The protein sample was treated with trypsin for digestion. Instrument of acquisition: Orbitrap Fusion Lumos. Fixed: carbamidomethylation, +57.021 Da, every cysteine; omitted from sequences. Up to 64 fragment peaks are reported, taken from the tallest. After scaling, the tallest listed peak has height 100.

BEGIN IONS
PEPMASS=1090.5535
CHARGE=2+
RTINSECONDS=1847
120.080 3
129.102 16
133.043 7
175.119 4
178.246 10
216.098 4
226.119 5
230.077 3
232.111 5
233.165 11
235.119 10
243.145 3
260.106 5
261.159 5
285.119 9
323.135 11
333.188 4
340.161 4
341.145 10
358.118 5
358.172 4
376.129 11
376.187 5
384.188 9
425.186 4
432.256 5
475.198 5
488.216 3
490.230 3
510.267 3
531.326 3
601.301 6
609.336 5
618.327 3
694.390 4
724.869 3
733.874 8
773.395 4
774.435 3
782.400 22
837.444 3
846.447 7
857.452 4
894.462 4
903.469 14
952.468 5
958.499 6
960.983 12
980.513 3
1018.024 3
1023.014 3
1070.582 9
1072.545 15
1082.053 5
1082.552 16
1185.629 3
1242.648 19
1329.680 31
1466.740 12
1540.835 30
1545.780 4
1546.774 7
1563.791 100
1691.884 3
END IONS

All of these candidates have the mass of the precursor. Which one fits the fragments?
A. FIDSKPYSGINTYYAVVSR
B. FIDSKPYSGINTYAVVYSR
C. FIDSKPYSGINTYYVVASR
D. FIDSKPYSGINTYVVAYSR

Option C, FIDSKPYSGINTYYVVASR.

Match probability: 99%
Peak labels:
* 120.080 = imm. F
* 175.119 = y1+
* 233.165 = a2+
* 261.159 = b2+
* 333.188 = y3+
* 376.187 = b3+
* 432.256 = y4+
* 531.326 = y5+
* 694.390 = y6+
* 857.452 = y7+
* 958.499 = y8+
* 1072.545 = y9+
* 1185.629 = y10+
* 1242.648 = y11+
* 1329.680 = y12+